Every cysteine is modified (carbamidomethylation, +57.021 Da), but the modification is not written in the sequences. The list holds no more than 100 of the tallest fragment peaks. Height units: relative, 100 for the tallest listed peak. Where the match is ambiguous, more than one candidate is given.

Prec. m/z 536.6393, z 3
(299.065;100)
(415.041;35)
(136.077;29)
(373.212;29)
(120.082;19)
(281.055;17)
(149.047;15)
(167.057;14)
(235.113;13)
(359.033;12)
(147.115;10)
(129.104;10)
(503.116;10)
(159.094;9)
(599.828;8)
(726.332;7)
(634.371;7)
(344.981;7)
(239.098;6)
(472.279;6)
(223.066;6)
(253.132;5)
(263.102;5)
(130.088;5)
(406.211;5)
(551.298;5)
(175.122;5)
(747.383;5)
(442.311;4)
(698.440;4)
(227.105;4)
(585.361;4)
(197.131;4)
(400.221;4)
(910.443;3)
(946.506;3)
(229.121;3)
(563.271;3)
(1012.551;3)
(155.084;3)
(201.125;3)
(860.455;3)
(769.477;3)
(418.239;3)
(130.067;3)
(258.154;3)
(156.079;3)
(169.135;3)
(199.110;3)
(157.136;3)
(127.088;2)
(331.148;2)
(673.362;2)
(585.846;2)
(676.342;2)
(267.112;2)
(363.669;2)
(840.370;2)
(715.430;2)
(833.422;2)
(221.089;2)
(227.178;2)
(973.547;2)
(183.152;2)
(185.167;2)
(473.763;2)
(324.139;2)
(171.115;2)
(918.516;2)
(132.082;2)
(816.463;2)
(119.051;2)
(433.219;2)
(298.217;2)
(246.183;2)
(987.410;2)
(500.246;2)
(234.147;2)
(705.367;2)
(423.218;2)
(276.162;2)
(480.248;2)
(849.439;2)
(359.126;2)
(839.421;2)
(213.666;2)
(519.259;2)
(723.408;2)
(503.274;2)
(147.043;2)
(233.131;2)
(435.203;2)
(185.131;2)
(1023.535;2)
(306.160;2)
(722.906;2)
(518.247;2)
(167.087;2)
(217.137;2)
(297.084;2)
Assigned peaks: y1 +K = 147.115, y3 +PE = 373.212, y4 +V = 472.279, y5 +L = 585.361, y6 +L = 698.440, y7 +A = 769.477, y13²⁺ = 722.906, b4²⁺ = 235.113, b6 +EQ = 726.332, b6²⁺ = 363.669, b7 +I = 839.421, b8 +A = 910.443, b9 +L = 1023.535, y1-H2O = 129.104, y1-NH3 = 130.088, y2-NH3²⁺ = 130.067, a2 = 233.131, IAL internal = 298.217, PAH internal = 306.160, PAHE internal = 435.203, PAHEQI internal = 676.342, imm(Y) = 136.077, y13²⁺ M+1 = 723.408
Sequence: YPAHEQIALLVPEK (99%)
PTMs: none
Molecular formula: C75H118N18O21
Explained intensity: 25%
Cleavages seen: 9 of 13
From protein: Endoplasmic reticulum aminopeptidase 2 (ERAP2, Q6P179)
Species: Homo sapiens
Observed mass: 1606.896 Da
Specificity: one end was not made by the enzyme
Stretches of unproven order: P2-H4, E5-Q6, P12-E13

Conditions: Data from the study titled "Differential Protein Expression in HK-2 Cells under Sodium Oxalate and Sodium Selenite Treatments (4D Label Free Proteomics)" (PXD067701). Sample source (organism): Homo sapiens. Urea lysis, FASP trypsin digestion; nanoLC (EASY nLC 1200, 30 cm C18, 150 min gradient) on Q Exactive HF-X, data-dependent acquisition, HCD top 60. Recorded for this sample: strain: HK-2; material: cells; treatment: sodium oxalate. Digestion protease: trypsin. For these spectra the fragmentation method was HCD.